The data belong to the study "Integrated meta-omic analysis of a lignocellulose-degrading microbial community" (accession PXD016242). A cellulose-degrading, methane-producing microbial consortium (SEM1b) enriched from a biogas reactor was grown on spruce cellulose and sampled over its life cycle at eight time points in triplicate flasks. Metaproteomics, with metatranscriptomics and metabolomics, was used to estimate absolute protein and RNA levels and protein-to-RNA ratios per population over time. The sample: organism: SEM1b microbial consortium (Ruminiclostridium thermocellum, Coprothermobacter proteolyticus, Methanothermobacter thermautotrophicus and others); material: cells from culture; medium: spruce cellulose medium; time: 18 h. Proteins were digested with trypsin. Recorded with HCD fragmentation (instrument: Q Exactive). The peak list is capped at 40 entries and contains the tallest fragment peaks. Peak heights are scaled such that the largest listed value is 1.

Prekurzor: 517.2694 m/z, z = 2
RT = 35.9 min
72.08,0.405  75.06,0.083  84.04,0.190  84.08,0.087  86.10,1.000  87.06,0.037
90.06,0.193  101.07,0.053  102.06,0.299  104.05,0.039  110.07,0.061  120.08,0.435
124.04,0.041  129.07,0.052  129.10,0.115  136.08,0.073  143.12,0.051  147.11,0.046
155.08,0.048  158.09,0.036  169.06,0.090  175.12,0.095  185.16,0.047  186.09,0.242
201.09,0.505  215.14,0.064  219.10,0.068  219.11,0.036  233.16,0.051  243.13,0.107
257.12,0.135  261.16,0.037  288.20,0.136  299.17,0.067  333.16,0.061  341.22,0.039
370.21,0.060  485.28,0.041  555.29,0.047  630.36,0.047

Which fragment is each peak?
immonium E-H2O (84.04); immonium L/I (86.10); immonium N (87.06); y1 (90.06); immonium Q (101.07); immonium E (102.06); immonium F (120.08); a2 (158.09); b2-NH3 (169.06); b2 (186.09); y2-H2O (201.09); internal LE-CO (215.14); y2 (219.10); internal AF (219.11); internal FL-CO (233.16); internal LE (243.13); b3 (257.12); internal FL (261.16); internal ALN (299.17); internal NAF (333.16); b4 (370.21); b6 (555.29)

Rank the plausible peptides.
1) GQALNAFLEA, 0.99

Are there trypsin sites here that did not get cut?
None.

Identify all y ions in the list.
y1 and y2.